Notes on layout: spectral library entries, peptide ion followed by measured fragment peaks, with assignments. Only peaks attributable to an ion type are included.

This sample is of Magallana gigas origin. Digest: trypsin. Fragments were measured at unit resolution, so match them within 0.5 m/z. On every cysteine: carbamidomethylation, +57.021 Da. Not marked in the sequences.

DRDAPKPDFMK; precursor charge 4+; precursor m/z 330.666
120.16	5	immonium F
147.17	3	y1
229.73	17	b4 2+
278.24	10	y2
288.36	14	y7 3+
387.27	14	b3
422.94	11	y7-H2O 2+
425.32	2	y3
431.93	100	y7 2+
448.41	20	b8 2+
458.23	5	b4
459.24	1	b4 13C
Confidence: very high, 98%